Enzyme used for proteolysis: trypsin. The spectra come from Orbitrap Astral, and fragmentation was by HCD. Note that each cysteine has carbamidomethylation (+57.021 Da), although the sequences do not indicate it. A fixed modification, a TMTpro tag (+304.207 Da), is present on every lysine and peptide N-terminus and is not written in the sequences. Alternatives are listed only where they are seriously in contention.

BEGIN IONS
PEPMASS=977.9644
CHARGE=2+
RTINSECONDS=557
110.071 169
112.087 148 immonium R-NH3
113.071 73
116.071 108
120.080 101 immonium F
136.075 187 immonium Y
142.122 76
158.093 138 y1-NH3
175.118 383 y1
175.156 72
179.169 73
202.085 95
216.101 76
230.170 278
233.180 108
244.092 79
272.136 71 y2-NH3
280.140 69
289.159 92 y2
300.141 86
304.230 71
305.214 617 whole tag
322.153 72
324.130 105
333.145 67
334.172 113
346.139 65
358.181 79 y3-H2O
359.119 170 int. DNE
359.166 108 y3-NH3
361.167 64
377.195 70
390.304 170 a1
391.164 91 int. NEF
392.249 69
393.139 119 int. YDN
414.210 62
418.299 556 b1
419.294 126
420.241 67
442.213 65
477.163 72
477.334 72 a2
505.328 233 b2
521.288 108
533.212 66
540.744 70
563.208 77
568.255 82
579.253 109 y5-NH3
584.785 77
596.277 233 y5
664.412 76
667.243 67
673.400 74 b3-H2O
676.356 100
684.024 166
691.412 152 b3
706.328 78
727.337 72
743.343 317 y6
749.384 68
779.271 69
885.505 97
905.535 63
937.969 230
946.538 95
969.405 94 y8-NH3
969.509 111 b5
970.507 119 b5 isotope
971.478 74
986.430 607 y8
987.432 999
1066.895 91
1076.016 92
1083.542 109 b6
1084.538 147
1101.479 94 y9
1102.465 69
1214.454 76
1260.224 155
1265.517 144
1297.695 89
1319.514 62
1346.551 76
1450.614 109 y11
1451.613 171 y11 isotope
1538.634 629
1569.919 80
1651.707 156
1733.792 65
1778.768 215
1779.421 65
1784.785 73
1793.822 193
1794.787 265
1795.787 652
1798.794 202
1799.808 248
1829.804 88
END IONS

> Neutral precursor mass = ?
A neutral mass of 1953.914 Da follows from (m/z − 1.00728) × 2.

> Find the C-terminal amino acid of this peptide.
Arginine (R).

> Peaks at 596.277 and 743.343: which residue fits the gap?
Between the peaks lies a gap of 147.066, matching phenylalanine (F), for which the residue mass is 147.068.

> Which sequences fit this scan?
ISWYDNEFGYSNR [near certain]